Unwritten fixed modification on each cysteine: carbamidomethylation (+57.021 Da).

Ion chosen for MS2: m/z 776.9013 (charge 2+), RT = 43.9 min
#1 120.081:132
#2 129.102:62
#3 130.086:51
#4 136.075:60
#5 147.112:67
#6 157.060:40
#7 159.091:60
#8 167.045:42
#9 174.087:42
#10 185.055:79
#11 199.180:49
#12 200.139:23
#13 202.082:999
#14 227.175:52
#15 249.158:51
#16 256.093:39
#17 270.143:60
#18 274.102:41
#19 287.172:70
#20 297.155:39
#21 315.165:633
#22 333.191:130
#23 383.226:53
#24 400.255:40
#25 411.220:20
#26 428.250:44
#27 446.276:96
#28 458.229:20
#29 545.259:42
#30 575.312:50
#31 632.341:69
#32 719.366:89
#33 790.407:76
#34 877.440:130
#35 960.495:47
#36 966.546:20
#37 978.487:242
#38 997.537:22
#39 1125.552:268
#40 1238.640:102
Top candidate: SNLLFTSASGELWK (high)
Modified residues: none; Molecular formula: C71H109N17O22; Precursor mass error: -3.4 ppm; Matched intensity: 89%; Backbone bonds with an ion: 12 of 13; Source protein: Cytosolic arginine sensor for mTORC1 subunit 2 (CASTOR2, A6NHX0); Precursor neutral mass: 1551.788 Da; Residues the ladder does not order: S1-N2
Peak identities: 147.112 = y1; 333.191 = y2; 446.276 = y3; 632.341 = y5; 719.366 = y6; 790.407 = y7; 877.440 = y8; 1125.552 = y10; 1238.640 = y11; 202.082 = b2; 315.165 = b3; 428.250 = b4; 575.312 = b5; 978.487 = b10; 129.102 = y1-18; 130.086 = y1-17; 185.055 = b2-17; 297.155 = b3-18; 411.220 = b4-17; 174.087 = a2; 287.172 = a3; 400.255 = a4; 199.180 = LL-28 internal; 227.175 = LL internal; 256.093 = SGE-18 internal; 274.102 = SGE internal; 120.081 = F immonium; 159.091 = W immonium

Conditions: The biological material was derived from Homo sapiens. MS/MS fragmentation: HCD.